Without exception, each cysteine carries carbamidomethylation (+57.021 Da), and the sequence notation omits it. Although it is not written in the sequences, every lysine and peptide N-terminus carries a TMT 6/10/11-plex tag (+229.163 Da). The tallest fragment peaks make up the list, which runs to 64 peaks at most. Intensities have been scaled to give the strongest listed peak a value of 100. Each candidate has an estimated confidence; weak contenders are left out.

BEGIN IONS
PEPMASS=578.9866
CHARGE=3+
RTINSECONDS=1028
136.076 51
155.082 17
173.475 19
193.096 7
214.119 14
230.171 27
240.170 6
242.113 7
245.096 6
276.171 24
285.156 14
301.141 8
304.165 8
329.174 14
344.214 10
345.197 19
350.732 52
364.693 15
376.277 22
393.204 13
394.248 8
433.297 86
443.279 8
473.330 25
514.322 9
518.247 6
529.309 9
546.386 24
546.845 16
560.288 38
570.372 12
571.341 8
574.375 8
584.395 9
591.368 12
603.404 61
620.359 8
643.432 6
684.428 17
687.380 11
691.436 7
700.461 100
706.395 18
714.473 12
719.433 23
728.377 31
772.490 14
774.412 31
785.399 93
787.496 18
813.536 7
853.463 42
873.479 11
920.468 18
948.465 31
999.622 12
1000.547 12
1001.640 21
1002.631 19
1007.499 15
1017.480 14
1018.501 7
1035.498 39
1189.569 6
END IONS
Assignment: N(deam)GTGPAGYSPGIGK, probability 98%
Chemical formula: C71[13C]8H125N17[15N]2O24
Theoretical neutral mass: 1733.9354 Da
Precursor error: +1.5 ppm
Explained intensity: 58%
Protein match: Chlorophyll a-b binding protein, chloroplastic (lhcb5, Q9FEK6)
Protein positions: 185-198
Organism: Chlamydomonas reinhardtii
Order not shown by the fragments: G2-G4, P5-A6
Peak assignments: immonium Y = 136.076 | internal GP = 155.082 | whole tag = 230.171 | internal SPG = 242.113 | b1 = 345.197 | y5 2+ = 350.732 | y1 = 376.277 | y6 2+ = 394.248 | y2 = 433.297 | y3 = 546.386 | b4 = 560.288 | y4 = 603.404 | y5 = 700.461 | b6 = 728.377 | b7 = 785.399 | y6 = 787.496 | a8 = 920.468 | b8 = 948.465 | a9 = 1007.499 | b9-H2O = 1017.480 | b9 = 1035.498 | b11 = 1189.569

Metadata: The biological material was derived from Chlamydomonas reinhardtii. Conditions of this sample: material: extracellular vesicles from culture medium. enzyme=trypsin. The measurements used Orbitrap Fusion as the mass spectrometer and HCD for fragmentation.